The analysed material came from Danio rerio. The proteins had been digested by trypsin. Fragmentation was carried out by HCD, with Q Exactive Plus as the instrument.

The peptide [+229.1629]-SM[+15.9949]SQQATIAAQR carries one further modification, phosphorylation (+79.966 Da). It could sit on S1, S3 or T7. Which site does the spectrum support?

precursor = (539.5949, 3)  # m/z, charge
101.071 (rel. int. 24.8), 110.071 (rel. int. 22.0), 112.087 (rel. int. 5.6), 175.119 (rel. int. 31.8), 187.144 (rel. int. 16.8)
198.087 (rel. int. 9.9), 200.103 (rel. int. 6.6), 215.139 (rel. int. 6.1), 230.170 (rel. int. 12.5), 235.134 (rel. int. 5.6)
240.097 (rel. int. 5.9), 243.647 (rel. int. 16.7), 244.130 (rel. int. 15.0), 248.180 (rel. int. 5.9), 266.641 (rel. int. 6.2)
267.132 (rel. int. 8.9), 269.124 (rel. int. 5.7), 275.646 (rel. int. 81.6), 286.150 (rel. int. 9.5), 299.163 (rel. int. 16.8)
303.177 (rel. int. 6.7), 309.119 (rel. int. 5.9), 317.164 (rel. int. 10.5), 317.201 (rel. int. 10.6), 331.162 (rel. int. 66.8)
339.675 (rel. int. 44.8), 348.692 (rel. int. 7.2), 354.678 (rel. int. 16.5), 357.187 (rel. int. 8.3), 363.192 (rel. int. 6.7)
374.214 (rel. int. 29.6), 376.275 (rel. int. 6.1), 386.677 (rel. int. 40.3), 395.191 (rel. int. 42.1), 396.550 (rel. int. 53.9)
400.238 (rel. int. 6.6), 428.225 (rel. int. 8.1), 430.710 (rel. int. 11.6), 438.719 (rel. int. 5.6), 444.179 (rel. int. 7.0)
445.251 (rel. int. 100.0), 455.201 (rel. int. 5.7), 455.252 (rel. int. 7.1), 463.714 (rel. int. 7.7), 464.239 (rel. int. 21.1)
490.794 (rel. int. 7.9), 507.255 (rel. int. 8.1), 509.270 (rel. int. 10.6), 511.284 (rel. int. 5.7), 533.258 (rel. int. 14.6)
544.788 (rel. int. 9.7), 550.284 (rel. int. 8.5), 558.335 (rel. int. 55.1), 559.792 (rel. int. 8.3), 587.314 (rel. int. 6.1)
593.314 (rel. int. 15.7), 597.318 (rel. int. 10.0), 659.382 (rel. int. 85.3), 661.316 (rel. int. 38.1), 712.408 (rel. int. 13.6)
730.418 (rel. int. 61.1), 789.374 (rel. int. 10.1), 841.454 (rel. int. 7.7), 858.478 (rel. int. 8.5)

The site is S3: [+229.1629]-SM[+15.9949]S[+79.9663]QQATIAAQR. The assignment to S3 agrees with b(1) at 317.201 and b(2) at 464.239, while the assignment to S1 does not. S3 accounts for y(6) at 659.382, y(7) at 730.418 and y(8) at 858.478, which T7 cannot do.

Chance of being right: 0.99
Fragment annotation:
mz,ion
101.071,Q immonium
112.087,R-NH3 immonium
175.119,y(1)
187.144,int. TI-CO
200.103,int. QA
215.139,int. TI
230.170,cleaved tag
286.150,y(2)-NH3
303.177,y(2)
317.201,b(1)
357.187,y(3)-NH3
374.214,y(3)
400.238,b(2)-CH4SO
428.225,y(4)-NH3
445.251,y(4)
464.239,b(2)
533.258,b(3)-H3PO4
558.335,y(5)
659.382,y(6)
661.316,b(4)-H3PO4
712.408,y(7)-H2O
730.418,y(7)
789.374,b(5)-H3PO4
841.454,y(8)-NH3
858.478,y(8)